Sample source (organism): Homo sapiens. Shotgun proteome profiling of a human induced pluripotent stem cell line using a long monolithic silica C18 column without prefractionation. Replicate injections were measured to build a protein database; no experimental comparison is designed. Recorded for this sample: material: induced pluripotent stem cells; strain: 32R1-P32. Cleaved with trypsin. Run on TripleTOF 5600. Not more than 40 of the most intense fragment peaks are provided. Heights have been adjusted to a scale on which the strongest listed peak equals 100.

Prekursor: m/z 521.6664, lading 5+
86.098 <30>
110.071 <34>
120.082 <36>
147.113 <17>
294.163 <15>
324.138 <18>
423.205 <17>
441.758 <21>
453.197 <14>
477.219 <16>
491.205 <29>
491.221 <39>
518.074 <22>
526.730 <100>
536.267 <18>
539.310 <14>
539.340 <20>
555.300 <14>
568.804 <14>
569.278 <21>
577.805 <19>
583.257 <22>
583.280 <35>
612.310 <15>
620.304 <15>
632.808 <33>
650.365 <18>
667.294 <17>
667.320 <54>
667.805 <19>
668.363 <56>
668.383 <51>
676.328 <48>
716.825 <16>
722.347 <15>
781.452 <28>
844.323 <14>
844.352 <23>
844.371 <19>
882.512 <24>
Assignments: 86.10 is imm L/I | 110.07 is imm H | 120.08 is imm F | 147.11 is y1 | 441.76 is y8++ | 491.21 is b9++ | 518.07 is prec-H2O^5 | 526.73 is b10++ | 539.34 is y5 | 568.80 is y11-H2O++ | 577.81 is y11++ | 583.28 is b11++ | 632.81 is b12++ | 650.37 is y6-H2O | 667.32 is b13-H2O++ | 667.81 is b13-NH3++ | 668.36 is y6 | 676.33 is b13++ | 781.45 is y7 | 844.35 is b8 | 882.51 is y8
Suggested sequence: FNSHESAAHAIVSVNGTTIEGHVVK - 99%
Share of listed intensity explained: 65%
Cleavages seen: 12 of 24
Source protein: Cytotoxic granule associated RNA binding protein TIA1 (TIA1, P31483)
Location: 256-280
Precursor neutral mass: 2603.296 Da